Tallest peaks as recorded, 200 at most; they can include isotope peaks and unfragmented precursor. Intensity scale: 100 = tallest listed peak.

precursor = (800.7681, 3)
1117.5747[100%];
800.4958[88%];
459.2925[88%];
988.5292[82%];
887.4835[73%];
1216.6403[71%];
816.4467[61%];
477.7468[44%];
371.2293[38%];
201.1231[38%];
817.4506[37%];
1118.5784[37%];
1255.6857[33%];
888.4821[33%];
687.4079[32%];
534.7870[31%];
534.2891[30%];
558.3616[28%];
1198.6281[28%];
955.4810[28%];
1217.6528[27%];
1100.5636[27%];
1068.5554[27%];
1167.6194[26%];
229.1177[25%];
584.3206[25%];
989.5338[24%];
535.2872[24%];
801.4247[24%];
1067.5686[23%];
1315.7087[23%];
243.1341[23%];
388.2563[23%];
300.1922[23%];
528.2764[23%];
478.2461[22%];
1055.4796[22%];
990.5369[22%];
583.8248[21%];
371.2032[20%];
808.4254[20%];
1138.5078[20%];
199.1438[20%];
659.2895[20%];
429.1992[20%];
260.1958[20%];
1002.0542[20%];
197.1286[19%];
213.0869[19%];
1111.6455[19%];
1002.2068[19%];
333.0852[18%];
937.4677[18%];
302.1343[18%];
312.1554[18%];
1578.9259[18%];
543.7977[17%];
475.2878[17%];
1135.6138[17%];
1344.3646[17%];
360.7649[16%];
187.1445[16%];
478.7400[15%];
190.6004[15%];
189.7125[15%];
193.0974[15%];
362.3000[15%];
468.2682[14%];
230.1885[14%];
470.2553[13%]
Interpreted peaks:
- 260.1958: y2
- 388.2563: y3
- 459.2925: y4
- 558.3616: y5
- 687.4079: y6
- 816.4467: y7
- 887.4835: y8
- 988.5292: y9
- 1117.5747: y10
- 1216.6403: y11
- 1315.7087: y12
- 371.2293: y3-NH3
- 1198.6281: y11-H2O
- 955.4810: b8-NH3
- 477.7468: b8-H2O++
- 1067.5686: b9-H2O
- 1068.5554: b9-NH3
- 534.2891: b9-H2O++
- 534.7870: b9-NH3++
- 1167.6194: b10-NH3
- 583.8248: b10-H2O++
- 584.3206: b10-NH3++
- 199.1438: internal VV
- 201.1231: internal SI
- 229.1177: internal VE
- 243.1341: internal EL
- 300.1922: internal SIV
- 302.1343: internal ETA
- 429.1992: internal AEEV
- 478.2461: b8-H2O++ isotope
- 535.2872: b9-NH3++ isotope
- 817.4506: y7 isotope
- 888.4821: y8 isotope
- 989.5338: y9 isotope
- 990.5369: y9 2nd isotope
- 1118.5784: y10 isotope
- 1217.6528: y11 isotope
Top candidate: QKKEELESIVVETAEEVAQLK (prob. 0.99)
Mods: none; Theoretical neutral mass: 2399.2795 Da; Explained intensity: 66%; Taxon: Chlorobaculum tepidum; Neutral mass: 2399.282 Da; Stretches of unproven order: Q1-I9, L20-K21

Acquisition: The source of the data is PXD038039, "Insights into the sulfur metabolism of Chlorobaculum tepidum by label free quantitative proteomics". Sample: Chlorobaculum tepidum TLS. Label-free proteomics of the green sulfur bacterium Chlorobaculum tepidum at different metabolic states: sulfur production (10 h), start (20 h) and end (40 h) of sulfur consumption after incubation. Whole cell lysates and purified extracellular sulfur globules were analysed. Experimental condition: material: whole cell lysate; time: 40 hours post incubation. Proteins were proteolysed with trypsin. The fragments were produced by HCD.